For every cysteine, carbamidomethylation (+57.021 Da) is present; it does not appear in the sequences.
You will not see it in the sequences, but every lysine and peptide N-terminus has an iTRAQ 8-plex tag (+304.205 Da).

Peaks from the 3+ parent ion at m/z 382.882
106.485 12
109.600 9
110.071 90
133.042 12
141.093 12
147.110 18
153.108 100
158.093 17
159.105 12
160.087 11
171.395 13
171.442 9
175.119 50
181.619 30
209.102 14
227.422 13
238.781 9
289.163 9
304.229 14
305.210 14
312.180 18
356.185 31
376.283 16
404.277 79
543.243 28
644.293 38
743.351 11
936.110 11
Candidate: VVTCAHR (secure)
Identified fragments: 110.071 imm(H) | 133.042 imm(C(cam)) | 158.093 y1-17 | 175.119 y1 | 209.102 internal AH | 305.210 whole tag | 312.180 y2 | 376.283 a1 | 404.277 b1 | 543.243 y4 | 644.293 y5 | 743.351 y6

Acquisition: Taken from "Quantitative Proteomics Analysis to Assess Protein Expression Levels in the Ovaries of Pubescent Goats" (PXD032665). The sample is from Capra hircus. Conditions of this sample: strain: Anhui white goat; material: ovary; itraq mix: prepubertal and pubertal ovaries. The digest was prepared with trypsin. Source instrument: Q Exactive HF.